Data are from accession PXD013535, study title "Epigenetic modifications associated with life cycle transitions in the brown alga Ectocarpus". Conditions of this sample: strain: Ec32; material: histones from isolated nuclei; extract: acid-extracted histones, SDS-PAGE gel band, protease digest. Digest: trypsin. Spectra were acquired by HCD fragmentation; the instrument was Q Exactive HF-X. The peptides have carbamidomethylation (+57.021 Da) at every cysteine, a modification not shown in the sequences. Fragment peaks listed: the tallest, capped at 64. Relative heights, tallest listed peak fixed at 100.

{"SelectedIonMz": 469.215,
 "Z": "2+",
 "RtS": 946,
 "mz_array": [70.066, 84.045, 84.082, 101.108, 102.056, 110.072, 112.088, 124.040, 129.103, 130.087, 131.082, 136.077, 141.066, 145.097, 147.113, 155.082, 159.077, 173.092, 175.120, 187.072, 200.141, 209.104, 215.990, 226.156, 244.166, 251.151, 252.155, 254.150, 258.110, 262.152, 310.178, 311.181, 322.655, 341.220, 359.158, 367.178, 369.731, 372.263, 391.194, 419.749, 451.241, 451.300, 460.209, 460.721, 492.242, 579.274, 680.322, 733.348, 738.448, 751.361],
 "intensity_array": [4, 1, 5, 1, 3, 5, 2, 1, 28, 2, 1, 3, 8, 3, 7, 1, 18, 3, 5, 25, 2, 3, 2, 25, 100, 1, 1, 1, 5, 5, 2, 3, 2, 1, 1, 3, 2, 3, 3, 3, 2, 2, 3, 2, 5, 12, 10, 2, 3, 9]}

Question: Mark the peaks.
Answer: immonium E-H2O = 84.045; immonium E = 102.056; immonium R-NH3 = 112.088; a(2) = 159.077; y(1) = 175.120; b(2) = 187.072; b(3) = 258.110; y(2) = 262.152; b(4) = 359.158; y(7)-H2O^2+ = 367.178; y(3) = 391.194; prec-H2O^2+ = 460.209; y(4) = 492.242; y(5) = 579.274; y(6) = 680.322; y(7)-H2O = 733.348; y(7) = 751.361

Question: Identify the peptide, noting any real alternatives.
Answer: GEATSTESR, probability 99%

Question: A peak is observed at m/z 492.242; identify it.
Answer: It is y(4) at m/z 492.242: the last 4 residues (TESR), charge 1+.

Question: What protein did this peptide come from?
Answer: ATP synthase subunit alpha, chloroplastic (atpA, D1J797), residues 118 to 126.

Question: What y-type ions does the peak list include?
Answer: y1, y2, y3, y4, y5, y6 and y7.